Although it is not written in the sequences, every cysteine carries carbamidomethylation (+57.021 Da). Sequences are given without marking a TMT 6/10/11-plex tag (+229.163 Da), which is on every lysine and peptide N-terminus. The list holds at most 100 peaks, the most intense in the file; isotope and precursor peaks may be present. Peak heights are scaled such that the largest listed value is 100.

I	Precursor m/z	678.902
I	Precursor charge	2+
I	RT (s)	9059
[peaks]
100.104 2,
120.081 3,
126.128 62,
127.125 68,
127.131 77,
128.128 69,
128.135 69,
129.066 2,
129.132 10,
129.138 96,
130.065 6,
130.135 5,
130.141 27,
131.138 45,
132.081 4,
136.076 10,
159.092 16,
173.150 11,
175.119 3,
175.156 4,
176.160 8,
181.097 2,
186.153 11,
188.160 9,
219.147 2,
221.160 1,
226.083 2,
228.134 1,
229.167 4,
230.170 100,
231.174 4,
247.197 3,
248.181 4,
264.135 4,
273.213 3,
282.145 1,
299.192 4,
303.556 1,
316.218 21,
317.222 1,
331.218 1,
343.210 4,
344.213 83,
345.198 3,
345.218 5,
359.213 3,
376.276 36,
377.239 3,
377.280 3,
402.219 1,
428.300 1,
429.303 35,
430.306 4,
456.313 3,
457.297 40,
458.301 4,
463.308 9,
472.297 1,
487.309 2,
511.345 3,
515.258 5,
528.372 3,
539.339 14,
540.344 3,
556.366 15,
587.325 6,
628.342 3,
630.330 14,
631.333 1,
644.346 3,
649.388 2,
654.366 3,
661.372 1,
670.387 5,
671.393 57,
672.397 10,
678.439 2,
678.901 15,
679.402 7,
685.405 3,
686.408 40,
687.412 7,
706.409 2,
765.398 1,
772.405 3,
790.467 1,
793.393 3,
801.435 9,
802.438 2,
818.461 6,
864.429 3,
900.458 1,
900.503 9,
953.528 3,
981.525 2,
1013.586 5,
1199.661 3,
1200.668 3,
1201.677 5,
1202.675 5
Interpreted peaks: 120.08 imm. F | 126.13 reporter ion | 127.13 reporter ion | 127.13 reporter ion | 128.13 reporter ion | 128.14 reporter ion | 129.13 reporter ion | 129.14 reporter ion | 130.14 reporter ion | 130.14 reporter ion | 131.14 reporter ion | 136.08 imm. Y | 230.17 whole tag | 231.17 whole tag M+1 | 316.22 a1 | 317.22 a1 M+1 | 344.21 b1 | 345.22 b1 M+1 | 376.28 y1 | 377.28 y1 M+1 | 429.30 a2 | 430.31 a2 M+1 | 457.30 b2 | 458.30 b2 M+1 | 528.37 a3 | 539.34 y2 | 540.34 y2 M+1 | 556.37 b3 | 654.37 b4-NH3 | 670.39 prec-NH3²⁺ | 671.39 b4 | 672.40 b4 M+1 | 678.90 prec²⁺ | 679.40 prec²⁺ M+1 | 686.41 y3 | 687.41 y3 M+1 | 790.47 a5 | 801.44 y4 | 802.44 y4 M+1 | 818.46 b5 | 900.50 y5 | 953.53 a6 | 981.53 b6 | 1013.59 y6
Suggested sequence: NIVDFYK (prob. 0.99)
Intensity explained: 84%
Observed mass: 1355.789 Da
Further peaks fit a co-eluting peptide: ELDGQQNEWGWSK/3 at m/z 679.02, with 463.31 y2 | 472.30 b2 | 587.33 b3 | 644.35 b4 | 649.39 y3 | 706.41 y4 | 772.41 b5 | 900.46 b6

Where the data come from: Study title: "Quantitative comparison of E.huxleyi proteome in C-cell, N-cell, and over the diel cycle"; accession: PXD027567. Sample: Emiliania huxleyi. The sample was digested using trypsin. Spectra from Q Exactive HF, fragmentation method HCD.